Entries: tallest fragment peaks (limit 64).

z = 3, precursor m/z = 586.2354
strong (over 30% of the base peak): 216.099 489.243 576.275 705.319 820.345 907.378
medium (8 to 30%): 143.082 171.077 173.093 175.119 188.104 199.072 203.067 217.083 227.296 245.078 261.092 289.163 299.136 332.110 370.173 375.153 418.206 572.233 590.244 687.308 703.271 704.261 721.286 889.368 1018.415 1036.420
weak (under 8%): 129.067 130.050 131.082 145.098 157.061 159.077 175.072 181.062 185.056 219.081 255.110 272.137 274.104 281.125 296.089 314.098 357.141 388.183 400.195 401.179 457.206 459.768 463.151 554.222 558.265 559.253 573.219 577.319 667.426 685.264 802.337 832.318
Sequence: NTTASDMESDESAENR (0.99)
PTMs: none; Molecular formula: C65H105N21O34S; Theoretical neutral mass: 1755.6854 Da; Share of listed intensity explained: 88%; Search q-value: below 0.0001; Measured neutral mass: 1755.684 Da; Order not fixed by the main ion series: N1-T2, T3-A4, S5-D6
Explained peaks:
175.119,y1
289.163,y2
418.206,y3
489.243,y4
576.275,y5
705.319,y6
820.345,y7
907.378,y8
1036.420,y9
685.264,y12²⁺
216.099,b2
388.183,b4
590.244,b6
721.286,b7
272.137,y2-NH3
400.195,y3-H2O
401.179,y3-NH3
558.265,y5-H2O
559.253,y5-NH3
687.308,y6-H2O
802.337,y7-H2O
889.368,y8-H2O
1018.415,y9-H2O
199.072,b2-NH3
299.136,b3-H2O
370.173,b4-H2O
457.206,b5-H2O
572.233,b6-H2O
573.219,b6-NH3
703.271,b7-H2O
704.261,b7-NH3
832.318,b8-H2O
188.104,a2
131.082,int(AS-CO)
145.098,int(TA-CO)
159.077,int(AS)
173.093,int(TA)
175.072,int(SD-CO)
185.056,int(SD-H2O)
203.067,int(SD)
217.083,int(ES)
245.078,int(DE)
261.092,int(ME)
274.104,int(ASD)
314.098,int(ESD-H2O)
332.110,int(ESD)
375.153,int(TASD)
463.151,int(SDME)

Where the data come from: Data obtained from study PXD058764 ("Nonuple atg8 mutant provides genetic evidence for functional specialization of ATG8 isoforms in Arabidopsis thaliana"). The sample comes from Arabidopsis thaliana. Sample conditions: strain: Col-0; material: seedlings, 7-day-old; extract: streptavidin pull-down of biotinylated proteins, on-bead trypsin digest. Proteolysis: trypsin. Mass spectrometer Orbitrap Exploris 480, fragmentation HCD.